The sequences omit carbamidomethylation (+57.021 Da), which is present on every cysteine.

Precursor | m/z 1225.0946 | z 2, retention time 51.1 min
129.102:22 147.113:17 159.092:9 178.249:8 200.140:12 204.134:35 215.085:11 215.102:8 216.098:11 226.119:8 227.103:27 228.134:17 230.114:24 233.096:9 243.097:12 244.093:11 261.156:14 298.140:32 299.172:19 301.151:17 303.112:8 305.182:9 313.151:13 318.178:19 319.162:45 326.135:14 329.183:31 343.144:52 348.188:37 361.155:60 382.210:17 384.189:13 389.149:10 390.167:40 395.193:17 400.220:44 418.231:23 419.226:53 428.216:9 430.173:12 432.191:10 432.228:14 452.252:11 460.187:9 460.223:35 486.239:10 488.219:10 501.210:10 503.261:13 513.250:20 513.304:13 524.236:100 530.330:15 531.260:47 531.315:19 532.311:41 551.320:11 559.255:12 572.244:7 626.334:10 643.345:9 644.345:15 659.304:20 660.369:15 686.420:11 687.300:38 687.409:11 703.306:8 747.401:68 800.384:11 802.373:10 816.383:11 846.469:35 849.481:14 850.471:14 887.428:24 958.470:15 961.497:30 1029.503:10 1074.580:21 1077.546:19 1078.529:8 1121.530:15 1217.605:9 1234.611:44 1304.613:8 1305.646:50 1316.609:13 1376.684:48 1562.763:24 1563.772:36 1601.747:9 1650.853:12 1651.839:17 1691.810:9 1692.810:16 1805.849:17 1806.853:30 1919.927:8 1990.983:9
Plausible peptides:
- MTQVAINEWAACLDVSQLASNK | 99%
Theoretical neutral mass: 2448.1777 Da
Explained intensity: 58%
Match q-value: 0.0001
Measured neutral mass: 2448.175 Da
Fragment annotation:
747.401  y7
361.155  b3
419.226  y4
343.144  b3-H2O
1305.646  y12
1376.684  y13
531.260  b5
400.220  internal TQVA
1234.611  y11
532.311  y5
348.188  y3
1563.772  y14 13C
460.223  b4
846.469  y8
329.183  internal TQV
961.497  y9
1806.853  y16 13C
230.114  internal TQ
887.428  b8
1562.763  y14
129.102  y1-H2O
1074.580  y10
513.250  b5-H2O
299.172  internal QVA
228.134  internal QV
147.113  y1
1805.849  y16
1692.810  y15 13C
660.369  y6
644.345  b6
261.156  y2
432.228  a4
200.140  internal QV-CO
430.173  internal NEW
244.093  internal NE
215.085  b2-H2O
216.098  internal SQ
501.210  internal NEWA
626.334  b6-H2O
389.149  internal CLD
488.219  internal CLDV
460.187  internal ACLD
159.092  W immonium
1691.810  y15
428.216  internal AINE
643.345  y6-NH3
233.096  b2
303.112  internal AAC
215.102  internal DV

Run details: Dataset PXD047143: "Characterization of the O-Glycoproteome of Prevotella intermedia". The material is from Prevotella intermedia ATCC 25611 = DSM 20706. Conditions of this sample: strain: ATCC 25611. The digest was prepared with trypsin. Data were collected on Orbitrap Fusion Lumos.